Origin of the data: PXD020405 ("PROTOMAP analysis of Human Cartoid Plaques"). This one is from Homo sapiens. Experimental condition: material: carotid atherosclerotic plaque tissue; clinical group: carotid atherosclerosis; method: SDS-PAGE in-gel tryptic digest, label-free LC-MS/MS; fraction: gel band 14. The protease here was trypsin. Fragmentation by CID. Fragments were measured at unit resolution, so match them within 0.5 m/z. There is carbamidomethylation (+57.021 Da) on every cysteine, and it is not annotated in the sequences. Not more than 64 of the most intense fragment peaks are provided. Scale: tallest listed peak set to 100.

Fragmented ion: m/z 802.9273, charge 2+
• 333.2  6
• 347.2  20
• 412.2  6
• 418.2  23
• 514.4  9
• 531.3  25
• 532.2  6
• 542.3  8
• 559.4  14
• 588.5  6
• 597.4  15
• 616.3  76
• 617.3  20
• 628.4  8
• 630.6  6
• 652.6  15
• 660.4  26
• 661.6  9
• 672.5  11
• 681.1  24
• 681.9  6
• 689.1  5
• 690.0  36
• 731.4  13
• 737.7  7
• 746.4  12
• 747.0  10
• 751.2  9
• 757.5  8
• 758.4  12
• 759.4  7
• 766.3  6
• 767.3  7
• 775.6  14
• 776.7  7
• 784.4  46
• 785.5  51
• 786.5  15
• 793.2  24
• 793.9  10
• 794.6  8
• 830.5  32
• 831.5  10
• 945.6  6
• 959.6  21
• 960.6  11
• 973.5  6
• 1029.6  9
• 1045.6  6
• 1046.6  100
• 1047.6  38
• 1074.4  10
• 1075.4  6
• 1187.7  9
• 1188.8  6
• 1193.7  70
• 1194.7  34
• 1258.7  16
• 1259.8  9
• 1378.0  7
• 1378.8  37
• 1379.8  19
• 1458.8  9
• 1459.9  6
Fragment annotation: [(347.2, "y3"), (412.2, "b4"), (418.2, "y4"), (514.4, "y5-NH3"), (531.3, "y5"), (532.2, "y5 M+1"), (542.3, "b5-NH3"), (559.4, "b5"), (588.5, "y10-H2O^2+"), (597.4, "y10^2+"), (628.4, "b6-H2O"), (660.4, "y6"), (681.1, "y12-H2O^2+"), (690.0, "y12^2+"), (746.4, "y13^2+"), (757.5, "b7-H2O"), (758.4, "b7-NH3"), (759.4, "b7-NH3 M+1"), (793.9, "prec-H2O^2+"), (830.5, "y7"), (831.5, "y7 M+1"), (945.6, "b8"), (959.6, "y8"), (960.6, "y8 M+1"), (1029.6, "y9-NH3"), (1046.6, "y9"), (1047.6, "y9 M+1"), (1187.7, "b10"), (1188.8, "b10 M+1"), (1193.7, "y10"), (1194.7, "y10 M+1"), (1258.7, "b11"), (1259.8, "b11 M+1"), (1378.8, "y12"), (1379.8, "y12 M+1"), (1458.8, "b13"), (1459.9, "b13 M+1")]
Likeliest peptide: LLGQFSEK[+42.0106]ELAAEK
How sure: fairly high
Molecular formula: C72H117N17O24; Theoretical neutral mass: 1603.8457 Da; Mass error: -3.5 ppm; Share of listed intensity explained: 64%; Bonds covered: 11 of 13; Protein: Biliverdin reductase A (BLVRA, P53004); Species: Homo sapiens; Neutral mass: 1603.840 Da